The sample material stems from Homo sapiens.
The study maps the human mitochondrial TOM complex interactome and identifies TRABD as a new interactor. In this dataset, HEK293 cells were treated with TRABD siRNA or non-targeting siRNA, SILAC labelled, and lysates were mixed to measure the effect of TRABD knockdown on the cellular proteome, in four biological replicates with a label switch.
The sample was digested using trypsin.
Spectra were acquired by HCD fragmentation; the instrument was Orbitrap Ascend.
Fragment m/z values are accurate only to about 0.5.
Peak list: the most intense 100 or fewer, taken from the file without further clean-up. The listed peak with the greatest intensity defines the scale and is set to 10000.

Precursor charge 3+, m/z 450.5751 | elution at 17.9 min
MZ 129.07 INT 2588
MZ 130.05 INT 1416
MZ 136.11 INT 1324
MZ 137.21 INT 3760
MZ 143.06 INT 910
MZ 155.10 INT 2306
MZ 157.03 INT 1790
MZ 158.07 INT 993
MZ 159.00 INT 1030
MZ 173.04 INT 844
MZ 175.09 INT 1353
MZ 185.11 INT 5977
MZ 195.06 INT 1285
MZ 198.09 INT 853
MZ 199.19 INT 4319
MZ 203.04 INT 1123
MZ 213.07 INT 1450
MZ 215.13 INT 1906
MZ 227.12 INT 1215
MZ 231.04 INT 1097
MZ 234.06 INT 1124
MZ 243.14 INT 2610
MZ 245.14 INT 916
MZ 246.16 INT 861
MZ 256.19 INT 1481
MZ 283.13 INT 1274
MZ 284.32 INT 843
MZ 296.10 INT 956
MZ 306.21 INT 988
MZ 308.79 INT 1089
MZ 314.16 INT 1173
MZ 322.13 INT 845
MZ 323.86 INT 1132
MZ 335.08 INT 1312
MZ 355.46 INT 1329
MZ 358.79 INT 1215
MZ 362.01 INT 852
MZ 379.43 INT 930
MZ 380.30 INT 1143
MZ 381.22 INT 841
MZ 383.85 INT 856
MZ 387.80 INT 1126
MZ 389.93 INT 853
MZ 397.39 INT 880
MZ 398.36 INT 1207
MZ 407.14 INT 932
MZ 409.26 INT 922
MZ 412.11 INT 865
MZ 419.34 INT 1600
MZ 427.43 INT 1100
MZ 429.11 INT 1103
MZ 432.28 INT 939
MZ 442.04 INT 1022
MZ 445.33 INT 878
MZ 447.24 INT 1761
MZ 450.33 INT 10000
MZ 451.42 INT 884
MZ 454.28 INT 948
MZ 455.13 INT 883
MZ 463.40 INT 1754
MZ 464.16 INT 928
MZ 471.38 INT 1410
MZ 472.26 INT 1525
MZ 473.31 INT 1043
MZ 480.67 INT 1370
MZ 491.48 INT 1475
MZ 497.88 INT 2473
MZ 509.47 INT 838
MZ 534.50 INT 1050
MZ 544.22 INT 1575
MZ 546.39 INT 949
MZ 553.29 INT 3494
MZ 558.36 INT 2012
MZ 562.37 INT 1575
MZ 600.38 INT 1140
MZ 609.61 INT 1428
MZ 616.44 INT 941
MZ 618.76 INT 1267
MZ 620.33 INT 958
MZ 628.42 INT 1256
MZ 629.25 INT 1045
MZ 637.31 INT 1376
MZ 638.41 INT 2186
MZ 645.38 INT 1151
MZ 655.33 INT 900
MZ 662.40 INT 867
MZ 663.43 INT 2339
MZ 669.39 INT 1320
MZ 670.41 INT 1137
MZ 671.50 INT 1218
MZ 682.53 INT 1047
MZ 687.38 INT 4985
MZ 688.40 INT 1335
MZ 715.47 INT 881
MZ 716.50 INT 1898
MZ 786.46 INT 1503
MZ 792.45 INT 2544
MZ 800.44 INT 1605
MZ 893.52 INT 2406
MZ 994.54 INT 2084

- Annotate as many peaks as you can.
  155.10 y1 +K[Label:13C(6)15N(2)]; 283.13 y2 +Q; 419.34 y3 +K[Label:13C(6)15N(2)]; 663.43 y5 +ED; 792.45 y6 +E; 893.52 y7 +T; 447.24 y7(2+); 994.54 y8 +T; 497.88 y8(2+); 562.37 y9(2+) +E; 227.12 b2 +LL; 558.36 b5 +ETT; 687.38 b6 +E; 137.21 y1-18; 669.39 b6-18; 199.19 a2; 534.50 b9(2+) or y4; 688.40 b6 13C

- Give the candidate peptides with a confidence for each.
  LLETTEEDK[Label:13C(6)15N(2)]QK[Label:13C(6)15N(2)] (99%)

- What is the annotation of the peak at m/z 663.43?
  At m/z 663.43 the ion is y5, which denotes the last 5 residues (EDKQK), charge 1+.

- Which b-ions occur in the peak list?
  b2, b5 and b6.

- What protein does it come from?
  tRNA methyltransferase 10 homolog C (TRMT10C, Q7L0Y3), residues 165 to 175.